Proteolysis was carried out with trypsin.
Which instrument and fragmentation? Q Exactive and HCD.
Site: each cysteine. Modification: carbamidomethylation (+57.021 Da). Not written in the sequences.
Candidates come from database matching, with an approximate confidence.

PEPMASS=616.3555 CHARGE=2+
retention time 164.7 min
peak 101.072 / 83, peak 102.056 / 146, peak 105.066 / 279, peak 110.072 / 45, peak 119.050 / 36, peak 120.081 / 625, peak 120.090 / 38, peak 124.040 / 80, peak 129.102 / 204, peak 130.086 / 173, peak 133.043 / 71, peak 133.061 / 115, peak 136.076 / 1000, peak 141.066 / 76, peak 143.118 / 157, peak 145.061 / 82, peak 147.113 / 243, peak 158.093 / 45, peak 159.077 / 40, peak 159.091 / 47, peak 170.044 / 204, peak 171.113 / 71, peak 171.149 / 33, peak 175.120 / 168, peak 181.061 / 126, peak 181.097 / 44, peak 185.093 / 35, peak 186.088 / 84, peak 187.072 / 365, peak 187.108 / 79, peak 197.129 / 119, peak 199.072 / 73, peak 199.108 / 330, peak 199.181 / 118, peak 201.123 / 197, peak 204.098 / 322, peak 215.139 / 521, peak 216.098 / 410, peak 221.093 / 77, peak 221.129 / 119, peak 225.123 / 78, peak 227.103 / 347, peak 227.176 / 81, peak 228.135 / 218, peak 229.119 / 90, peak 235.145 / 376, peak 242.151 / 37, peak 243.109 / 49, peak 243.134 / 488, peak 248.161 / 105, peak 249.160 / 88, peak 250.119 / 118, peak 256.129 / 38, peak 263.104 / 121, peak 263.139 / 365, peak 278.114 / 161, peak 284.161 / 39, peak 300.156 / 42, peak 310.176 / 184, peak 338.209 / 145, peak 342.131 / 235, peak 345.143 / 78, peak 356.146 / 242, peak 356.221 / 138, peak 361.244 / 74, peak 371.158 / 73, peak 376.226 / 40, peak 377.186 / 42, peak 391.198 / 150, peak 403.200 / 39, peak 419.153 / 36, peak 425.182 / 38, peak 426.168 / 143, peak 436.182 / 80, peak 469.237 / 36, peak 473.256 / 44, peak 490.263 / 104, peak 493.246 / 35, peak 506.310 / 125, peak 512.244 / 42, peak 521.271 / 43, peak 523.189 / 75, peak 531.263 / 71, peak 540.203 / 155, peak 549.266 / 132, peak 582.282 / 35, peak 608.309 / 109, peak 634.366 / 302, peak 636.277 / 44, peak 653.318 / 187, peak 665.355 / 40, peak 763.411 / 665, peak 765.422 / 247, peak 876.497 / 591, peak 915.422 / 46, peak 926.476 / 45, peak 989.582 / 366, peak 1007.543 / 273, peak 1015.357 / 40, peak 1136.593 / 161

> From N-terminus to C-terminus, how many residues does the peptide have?
Length: 10 residues.

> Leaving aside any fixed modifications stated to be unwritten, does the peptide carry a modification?
Negative.

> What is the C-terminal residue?
The residue is arginine (R).

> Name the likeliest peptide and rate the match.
{"ELLLEQAFIR": 0.99}

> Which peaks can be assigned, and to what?
101.072 → Q immonium
102.056 → a1
120.081 → F immonium
158.093 → y1-NH3
175.120 → y1
215.139 → a2
225.123 → b2-H2O
243.134 → b2
338.209 → b3-H2O
356.221 → b3
506.310 → y4
634.366 → y5
763.411 → y6
876.497 → y7
989.582 → y8

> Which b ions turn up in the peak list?
b2 and b3.

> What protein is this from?
Pericentrin (PCNT, A0A8V0YQC6, Gallus gallus), residues 3870 to 3879.

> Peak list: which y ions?
y1, y4, y5, y6, y7 and y8.

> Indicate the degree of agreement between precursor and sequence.
A theoretical m/z of 616.3559 puts the error at -0.6 ppm.